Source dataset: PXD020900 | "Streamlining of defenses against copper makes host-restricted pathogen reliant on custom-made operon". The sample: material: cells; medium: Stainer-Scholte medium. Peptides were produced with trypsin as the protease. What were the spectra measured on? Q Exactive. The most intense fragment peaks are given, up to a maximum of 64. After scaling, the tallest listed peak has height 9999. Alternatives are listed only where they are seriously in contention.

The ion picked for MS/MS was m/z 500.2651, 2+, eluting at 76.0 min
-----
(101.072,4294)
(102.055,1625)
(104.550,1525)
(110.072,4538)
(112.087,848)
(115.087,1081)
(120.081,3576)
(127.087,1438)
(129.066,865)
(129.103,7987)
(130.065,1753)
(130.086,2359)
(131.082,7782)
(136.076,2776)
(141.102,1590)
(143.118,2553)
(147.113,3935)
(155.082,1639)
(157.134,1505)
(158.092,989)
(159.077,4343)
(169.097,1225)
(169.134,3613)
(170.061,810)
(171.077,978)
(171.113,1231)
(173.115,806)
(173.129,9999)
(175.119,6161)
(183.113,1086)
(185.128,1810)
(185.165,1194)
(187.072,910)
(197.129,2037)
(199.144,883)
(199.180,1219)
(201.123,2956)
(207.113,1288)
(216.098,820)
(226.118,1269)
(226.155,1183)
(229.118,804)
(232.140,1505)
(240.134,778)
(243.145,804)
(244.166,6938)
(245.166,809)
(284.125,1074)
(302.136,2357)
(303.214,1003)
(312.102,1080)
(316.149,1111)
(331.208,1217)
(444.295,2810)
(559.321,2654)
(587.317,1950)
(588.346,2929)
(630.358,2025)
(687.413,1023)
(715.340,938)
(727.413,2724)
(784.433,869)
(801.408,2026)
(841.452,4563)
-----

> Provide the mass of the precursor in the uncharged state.
The expression (m/z − 1.00728) × 2 evaluates to 998.516 Da.

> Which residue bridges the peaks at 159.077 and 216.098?
The residue matching the gap of 57.021 is glycine (G), residue mass 57.021.

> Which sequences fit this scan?
SAGGPADIVGR
Confidence in the match: very high, 99%
Other possibilities: none close

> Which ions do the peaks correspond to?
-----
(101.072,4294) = unassigned
(102.055,1625) = unassigned
(104.550,1525) = unassigned
(110.072,4538) = unassigned
(112.087,848) = imm. R-NH3
(115.087,1081) = unassigned
(120.081,3576) = unassigned
(127.087,1438) = unassigned
(129.066,865) = unassigned
(129.103,7987) = unassigned
(130.065,1753) = unassigned
(130.086,2359) = unassigned
(131.082,7782) = a2
(136.076,2776) = unassigned
(141.102,1590) = unassigned
(143.118,2553) = unassigned
(147.113,3935) = unassigned
(155.082,1639) = unassigned
(157.134,1505) = unassigned
(158.092,989) = y1-NH3
(159.077,4343) = b2
(169.097,1225) = unassigned
(169.134,3613) = unassigned
(170.061,810) = unassigned
(171.077,978) = unassigned
(171.113,1231) = unassigned
(173.115,806) = unassigned
(173.129,9999) = unassigned
(175.119,6161) = y1
(183.113,1086) = unassigned
(185.128,1810) = unassigned
(185.165,1194) = unassigned
(187.072,910) = unassigned
(197.129,2037) = unassigned
(199.144,883) = unassigned
(199.180,1219) = unassigned
(201.123,2956) = unassigned
(207.113,1288) = unassigned
(216.098,820) = b3
(226.118,1269) = internal-GPA
(226.155,1183) = unassigned
(229.118,804) = unassigned
(232.140,1505) = y2
(240.134,778) = unassigned
(243.145,804) = unassigned
(244.166,6938) = unassigned
(245.166,809) = unassigned
(284.125,1074) = internal-PAD
(302.136,2357) = unassigned
(303.214,1003) = unassigned
(312.102,1080) = unassigned
(316.149,1111) = unassigned
(331.208,1217) = y3
(444.295,2810) = y4
(559.321,2654) = y5
(587.317,1950) = unassigned
(588.346,2929) = unassigned
(630.358,2025) = y6
(687.413,1023) = unassigned
(715.340,938) = unassigned
(727.413,2724) = y7
(784.433,869) = y8
(801.408,2026) = unassigned
(841.452,4563) = y9
-----

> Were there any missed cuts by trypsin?
No site was missed.